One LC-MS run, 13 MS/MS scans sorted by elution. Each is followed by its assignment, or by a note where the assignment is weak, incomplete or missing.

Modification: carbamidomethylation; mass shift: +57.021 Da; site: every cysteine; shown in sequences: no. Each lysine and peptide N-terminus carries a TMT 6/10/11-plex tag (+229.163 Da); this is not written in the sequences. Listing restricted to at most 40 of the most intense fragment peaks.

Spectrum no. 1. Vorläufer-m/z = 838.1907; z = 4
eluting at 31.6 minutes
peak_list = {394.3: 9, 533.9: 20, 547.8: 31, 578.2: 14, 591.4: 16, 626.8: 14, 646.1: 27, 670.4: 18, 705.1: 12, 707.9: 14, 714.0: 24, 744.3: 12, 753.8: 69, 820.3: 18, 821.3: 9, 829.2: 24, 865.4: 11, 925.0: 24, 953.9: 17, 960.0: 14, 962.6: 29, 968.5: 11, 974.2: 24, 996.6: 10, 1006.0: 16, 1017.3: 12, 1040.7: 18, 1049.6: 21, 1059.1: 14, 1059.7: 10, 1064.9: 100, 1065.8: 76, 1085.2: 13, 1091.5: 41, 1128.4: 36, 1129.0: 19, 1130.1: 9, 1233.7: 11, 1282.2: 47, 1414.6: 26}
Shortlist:
1) AEKPPLSASSPQQRPPEPETGESAGTSR (confidence 99%)
Protein match: TSC22 domain family protein 4 (TSC22D4, Q9Y3Q8)
Ions assigned: 394.3 is b3++ | 547.8 is b6++ | 578.2 is y6 | 591.4 is b7++ | 626.8 is b8++ | 646.1 is b14+++ | 670.4 is b9++ | 707.9 is y14++ | 714.0 is b10++ | 753.8 is b17+++ | 829.2 is b19+++ | 865.4 is y9 | 925.0 is b22+++ | 962.6 is y18++ | 968.5 is b14++ | 974.2 is y26+++ | 996.6 is b25+++ | 1006.0 is y19++ | 1017.3 is b15++ or y27+++ | 1049.6 is y20++ | 1085.2 is y21++ | 1091.5 is y11 | 1128.4 is y22++ | 1233.7 is y24++ | 1282.2 is y25++ | 1414.6 is y14

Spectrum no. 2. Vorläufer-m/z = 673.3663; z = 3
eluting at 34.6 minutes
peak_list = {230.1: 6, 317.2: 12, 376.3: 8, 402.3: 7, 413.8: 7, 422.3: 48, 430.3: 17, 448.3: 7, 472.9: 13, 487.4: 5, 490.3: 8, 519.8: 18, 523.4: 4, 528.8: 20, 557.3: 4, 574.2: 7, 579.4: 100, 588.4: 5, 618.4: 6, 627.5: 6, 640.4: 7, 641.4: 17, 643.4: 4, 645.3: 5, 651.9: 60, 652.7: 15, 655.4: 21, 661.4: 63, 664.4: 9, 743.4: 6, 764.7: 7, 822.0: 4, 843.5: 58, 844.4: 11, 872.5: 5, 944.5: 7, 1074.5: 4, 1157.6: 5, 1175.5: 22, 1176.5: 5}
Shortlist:
1) DEVAVETTTPQQNK (confidence 99%)
Protein match: CBP80/20-dependent translation initiation factor (CTIF, O43310)
Ions assigned: 317.2 is a1 | 376.3 is y1 | 422.3 is y5++ | 472.9 is y6++ | 487.4 is b7++ | 490.3 is y2 | 523.4 is y7++ | 528.8 is b8-H2O++ | 579.4 is b9-H2O++ | 588.4 is b9++ | 618.4 is y3 | 743.4 is b5 | 822.0 is b13++ | 843.5 is y5 | 844.4 is y5 isotope | 872.5 is b6 | 944.5 is y6 | 1074.5 is b8 | 1157.6 is b9-H2O | 1175.5 is b9 | 1176.5 is b9 isotope

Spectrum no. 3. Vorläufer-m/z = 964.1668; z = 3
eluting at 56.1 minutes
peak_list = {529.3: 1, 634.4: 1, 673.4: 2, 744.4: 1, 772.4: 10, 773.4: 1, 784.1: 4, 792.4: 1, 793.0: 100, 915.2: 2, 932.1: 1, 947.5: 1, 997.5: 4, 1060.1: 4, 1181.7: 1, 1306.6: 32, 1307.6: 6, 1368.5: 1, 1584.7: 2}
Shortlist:
1) AVESGVPQPPDPPVQRDEEEEK (confidence 90%)
Protein match: BRCA2 and CDKN1A-interacting protein (BCCIP, Q9P287)
Ions assigned: 529.3 is b3 | 634.4 is y3 | 673.4 is b5 | 772.4 is b6 | 773.4 is b6 isotope | 784.1 is y11-H2O++ | 793.0 is y11++ | 997.5 is b8 | 1060.1 is y16++ | 1306.6 is b11 | 1307.6 is b11 isotope | 1584.7 is y11

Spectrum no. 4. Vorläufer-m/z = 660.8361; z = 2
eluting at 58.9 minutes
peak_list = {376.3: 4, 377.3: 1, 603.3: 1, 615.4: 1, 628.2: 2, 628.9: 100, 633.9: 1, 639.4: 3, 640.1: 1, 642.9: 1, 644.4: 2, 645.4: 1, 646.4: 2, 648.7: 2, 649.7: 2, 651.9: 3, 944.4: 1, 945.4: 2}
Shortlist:
1) GILYCYM(+15.99)R (confidence 60%)
Ions assigned: 628.2 is y4-NH3 | 651.9 is precursor-H2O++

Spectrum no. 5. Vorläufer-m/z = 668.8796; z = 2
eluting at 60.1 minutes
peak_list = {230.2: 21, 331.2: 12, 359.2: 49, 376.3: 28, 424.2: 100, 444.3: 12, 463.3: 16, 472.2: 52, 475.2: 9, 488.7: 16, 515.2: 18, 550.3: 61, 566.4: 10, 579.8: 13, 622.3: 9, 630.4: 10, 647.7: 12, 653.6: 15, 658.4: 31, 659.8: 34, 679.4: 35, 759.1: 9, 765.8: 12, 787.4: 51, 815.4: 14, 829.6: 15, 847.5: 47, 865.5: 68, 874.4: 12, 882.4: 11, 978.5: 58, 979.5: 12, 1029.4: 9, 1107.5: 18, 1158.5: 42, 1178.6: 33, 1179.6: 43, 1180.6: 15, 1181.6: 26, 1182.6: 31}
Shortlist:
1) ELWESSK (confidence 99%)
Protein match: Mitochondrial translation release factor in rescue (MTRFR, Q9H3J6)
Ions assigned: 331.2 is a1 | 359.2 is b1 | 376.3 is y1 | 444.3 is a2 | 463.3 is y2 | 472.2 is b2 | 550.3 is y3 | 630.4 is a3 | 658.4 is b3 | 659.8 is precursor-H2O++ | 679.4 is y4 | 787.4 is b4 | 865.5 is y5 | 874.4 is b5 | 978.5 is y6 | 979.5 is y6 isotope

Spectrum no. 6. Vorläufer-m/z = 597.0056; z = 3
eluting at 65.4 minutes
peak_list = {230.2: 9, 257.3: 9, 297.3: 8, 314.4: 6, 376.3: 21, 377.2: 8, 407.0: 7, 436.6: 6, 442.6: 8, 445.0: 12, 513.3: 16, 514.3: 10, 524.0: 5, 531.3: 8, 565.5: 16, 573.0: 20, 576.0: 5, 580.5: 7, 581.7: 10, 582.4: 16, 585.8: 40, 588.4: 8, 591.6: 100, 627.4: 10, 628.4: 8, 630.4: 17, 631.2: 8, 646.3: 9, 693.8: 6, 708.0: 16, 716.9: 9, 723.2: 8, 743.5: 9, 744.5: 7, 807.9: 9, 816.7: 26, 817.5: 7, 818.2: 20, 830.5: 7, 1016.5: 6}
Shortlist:
1) VTEALSANFNHK (confidence 99%)
Protein match: Lysine-specific demethylase 5A (KDM5A, P29375)
Ions assigned: 257.3 is y2++ | 314.4 is y3++ | 376.3 is y1 | 377.2 is y1 isotope | 407.0 is b6-H2O++ | 445.0 is y5++ | 513.3 is y2 | 524.0 is y7++ | 531.3 is a3 | 573.0 is b9-H2O++ | 580.5 is y8++ | 581.7 is b9++ | 627.4 is y3 | 630.4 is b4 | 631.2 is b4 isotope | 743.5 is b5 | 830.5 is b6

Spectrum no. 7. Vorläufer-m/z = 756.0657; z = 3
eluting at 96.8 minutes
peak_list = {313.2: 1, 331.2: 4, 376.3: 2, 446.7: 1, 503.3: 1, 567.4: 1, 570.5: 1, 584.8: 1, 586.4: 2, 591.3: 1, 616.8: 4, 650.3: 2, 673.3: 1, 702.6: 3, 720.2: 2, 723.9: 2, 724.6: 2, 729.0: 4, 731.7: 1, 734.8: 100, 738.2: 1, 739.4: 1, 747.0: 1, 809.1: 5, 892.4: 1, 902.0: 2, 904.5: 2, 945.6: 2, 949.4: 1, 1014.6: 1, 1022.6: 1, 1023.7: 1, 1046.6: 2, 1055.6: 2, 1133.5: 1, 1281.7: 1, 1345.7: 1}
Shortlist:
1) M(+15.99)SADNQLQVIFITNDRR (confidence 90%)
Protein match: Exosome complex exonuclease RRP44 (DIS3, Q9Y2L1)
Ions assigned: 331.2 is y2 | 616.8 is b9++ | 809.1 is y13++ | 945.6 is y16++

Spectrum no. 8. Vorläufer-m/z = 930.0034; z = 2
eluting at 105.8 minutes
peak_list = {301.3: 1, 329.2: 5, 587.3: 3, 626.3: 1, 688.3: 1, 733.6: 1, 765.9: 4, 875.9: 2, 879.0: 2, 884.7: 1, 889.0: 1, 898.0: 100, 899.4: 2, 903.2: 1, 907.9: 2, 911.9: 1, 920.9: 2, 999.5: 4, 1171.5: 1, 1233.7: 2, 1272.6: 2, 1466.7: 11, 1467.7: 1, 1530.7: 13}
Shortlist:
1) VPAESM(+15.99)PTLTPAFPR (confidence 90%)
Protein match: Lysine-specific demethylase 3B (KDM3B, Q7LBC6)
Ions assigned: 301.3 is a1 | 329.2 is b1 | 587.3 is y5 | 688.3 is y6 | 765.9 is y14++ | 920.9 is precursor-H2O++ | 999.5 is y9 | 1171.5 is b9 | 1272.6 is b10 | 1530.7 is y14

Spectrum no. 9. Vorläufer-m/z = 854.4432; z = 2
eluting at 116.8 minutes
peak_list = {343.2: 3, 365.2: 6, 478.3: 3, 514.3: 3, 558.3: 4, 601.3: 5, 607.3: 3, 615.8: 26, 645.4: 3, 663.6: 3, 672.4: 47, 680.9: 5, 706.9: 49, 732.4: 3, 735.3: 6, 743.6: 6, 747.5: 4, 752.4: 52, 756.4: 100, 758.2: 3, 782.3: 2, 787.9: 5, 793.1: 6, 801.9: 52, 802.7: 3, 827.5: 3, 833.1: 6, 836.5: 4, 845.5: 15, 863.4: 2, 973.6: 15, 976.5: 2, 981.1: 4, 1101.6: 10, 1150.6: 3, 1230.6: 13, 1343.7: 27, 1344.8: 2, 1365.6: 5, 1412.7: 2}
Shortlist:
1) LSQSSIQQELCVS (confidence 99%)
Protein match: Zinc finger CCCH domain-containing protein 13 (ZC3H13, Q5T200)
Ions assigned: 343.2 is b1 | 365.2 is y3 | 478.3 is y4 | 558.3 is b3 | 607.3 is y5 | 645.4 is b4 | 732.4 is b5 | 735.3 is y6 | 827.5 is b6-H2O | 863.4 is y7 | 973.6 is b7 | 976.5 is y8 | 1101.6 is b8 | 1150.6 is y10 | 1230.6 is b9 | 1343.7 is b10 | 1344.8 is b10 isotope | 1365.6 is y12

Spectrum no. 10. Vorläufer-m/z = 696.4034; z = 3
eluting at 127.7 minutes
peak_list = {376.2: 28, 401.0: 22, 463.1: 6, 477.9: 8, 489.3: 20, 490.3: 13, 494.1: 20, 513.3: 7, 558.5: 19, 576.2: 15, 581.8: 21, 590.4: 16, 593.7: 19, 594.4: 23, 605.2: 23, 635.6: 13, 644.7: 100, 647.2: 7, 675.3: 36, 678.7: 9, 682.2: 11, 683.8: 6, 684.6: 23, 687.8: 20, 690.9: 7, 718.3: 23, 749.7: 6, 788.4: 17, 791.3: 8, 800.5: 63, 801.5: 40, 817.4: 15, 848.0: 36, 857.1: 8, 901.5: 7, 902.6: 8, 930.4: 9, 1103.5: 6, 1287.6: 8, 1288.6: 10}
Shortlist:
1) LAVNCQAEATPLTLK (confidence 90%)
Protein match: Uncharacterized protein C2orf42 (C2orf42, Q9NWW7)
Ions assigned: 376.2 is y1 | 401.0 is y5++ | 477.9 is y7-H2O++ | 489.3 is y2 | 494.1 is b7++ | 513.3 is b3 | 558.5 is b8++ | 590.4 is y3 | 593.7 is b9++ | 635.6 is b10-H2O++ | 644.7 is b10++ | 683.8 is b11-H2O++ | 749.7 is b12++ | 788.4 is y12++ | 800.5 is y5 | 801.5 is y5 isotope | 901.5 is y6 | 1287.6 is b10

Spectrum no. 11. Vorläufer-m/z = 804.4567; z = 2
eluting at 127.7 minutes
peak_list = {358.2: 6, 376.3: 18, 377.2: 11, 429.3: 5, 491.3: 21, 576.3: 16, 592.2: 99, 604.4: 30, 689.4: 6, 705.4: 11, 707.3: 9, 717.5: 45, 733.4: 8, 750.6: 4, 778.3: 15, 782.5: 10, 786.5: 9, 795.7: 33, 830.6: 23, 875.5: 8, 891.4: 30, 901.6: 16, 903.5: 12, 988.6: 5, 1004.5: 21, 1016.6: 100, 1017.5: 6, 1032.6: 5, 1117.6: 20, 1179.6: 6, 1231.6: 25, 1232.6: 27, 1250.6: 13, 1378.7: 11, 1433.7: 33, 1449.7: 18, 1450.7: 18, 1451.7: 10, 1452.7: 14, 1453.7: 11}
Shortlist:
1) QAFEGLLEDK (confidence 99%)
Protein match: Mitoguardin 2 (MIGA2, Q7L4E1)
Ions assigned: 376.3 is y1 | 429.3 is b2 | 491.3 is y2 | 576.3 is b3 | 705.4 is b4 | 733.4 is y4 | 795.7 is precursor-H2O++ | 875.5 is b6 | 903.5 is y6 | 988.6 is b7 | 1032.6 is y7 | 1117.6 is b8 | 1179.6 is y8 | 1232.6 is b9 | 1250.6 is y9

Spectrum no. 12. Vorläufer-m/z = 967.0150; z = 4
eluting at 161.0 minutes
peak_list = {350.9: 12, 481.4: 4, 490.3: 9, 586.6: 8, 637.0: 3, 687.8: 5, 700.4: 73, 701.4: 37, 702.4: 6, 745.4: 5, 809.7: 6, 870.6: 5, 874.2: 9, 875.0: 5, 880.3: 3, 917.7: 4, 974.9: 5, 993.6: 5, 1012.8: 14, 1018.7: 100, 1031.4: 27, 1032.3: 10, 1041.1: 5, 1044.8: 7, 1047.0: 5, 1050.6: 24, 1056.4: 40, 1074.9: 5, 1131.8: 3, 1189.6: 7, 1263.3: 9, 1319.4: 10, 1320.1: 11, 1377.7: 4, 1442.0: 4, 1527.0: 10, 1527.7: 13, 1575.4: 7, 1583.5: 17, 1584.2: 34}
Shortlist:
1) KVTSSPITSEEESNLSNDFIDENGLPINK (confidence 99%)
Protein match: Nucleosome-remodeling factor subunit BPTF (BPTF, Q12830)
Ions assigned: 350.9 is y4++ | 481.4 is b5++ | 490.3 is y2 | 637.0 is b8++ | 700.4 is y4 | 701.4 is y4 isotope | 809.7 is b11++ | 870.6 is y6 | 874.2 is b12++ | 917.7 is b13++ | 974.9 is b14++ | 1031.4 is b15++ | 1074.9 is b16++ | 1131.8 is b17++ | 1319.4 is b20++ | 1527.0 is b24++ | 1583.5 is b25++

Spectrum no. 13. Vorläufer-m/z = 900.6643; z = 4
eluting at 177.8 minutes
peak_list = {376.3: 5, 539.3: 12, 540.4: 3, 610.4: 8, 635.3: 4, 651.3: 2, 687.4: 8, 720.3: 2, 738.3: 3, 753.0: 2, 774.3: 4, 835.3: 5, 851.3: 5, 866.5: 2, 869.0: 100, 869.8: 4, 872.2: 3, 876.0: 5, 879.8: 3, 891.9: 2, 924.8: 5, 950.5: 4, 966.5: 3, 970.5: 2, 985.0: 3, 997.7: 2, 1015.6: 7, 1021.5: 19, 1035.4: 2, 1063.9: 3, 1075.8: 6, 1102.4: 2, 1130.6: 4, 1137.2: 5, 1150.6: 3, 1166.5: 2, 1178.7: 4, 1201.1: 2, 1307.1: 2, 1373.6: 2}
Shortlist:
1) EGTSAVENLNEMQCM(+15.99)WFQTECAQAYK (confidence 70%)
2) EGTSAVENLNEM(+15.99)QCMWFQTECAQAYK (confidence 20%)
The peaks do not settle the modification site.
Protein match: N-alpha-acetyltransferase 15, NatA auxiliary subunit (NAA15, Q9BXJ9)
Ions assigned under the best match: 376.3 is y1 | 539.3 is y2 | 540.4 is y2 isotope | 610.4 is y3 | 738.3 is y4 | 774.3 is b6 | 970.5 is b15++ | 1130.6 is b9 | 1137.2 is b17++ | 1178.7 is y16++ | 1201.1 is b18++ | 1307.1 is b20-H2O++ | 1373.6 is b11

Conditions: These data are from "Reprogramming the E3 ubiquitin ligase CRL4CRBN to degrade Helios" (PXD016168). Organism(s): Homo sapiens. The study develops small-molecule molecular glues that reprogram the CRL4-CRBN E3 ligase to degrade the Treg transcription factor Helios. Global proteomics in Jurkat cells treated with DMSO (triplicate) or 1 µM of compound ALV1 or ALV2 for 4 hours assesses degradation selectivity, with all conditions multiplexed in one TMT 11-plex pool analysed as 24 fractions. Sample conditions: run type: fraction series; strain: Jurkat; material: cells; health: T-cell acute lymphoblastic leukemia cell line; time: 4 hours; tmt channels: vehicle (DMSO) x3, ALV1 1 µM, ALV2 1 µM; fraction: 4. enzyme=trypsin. Instrument and fragmentation method: Orbitrap Fusion Lumos, CID. Fragments were measured at unit resolution, so match them within 0.5 m/z.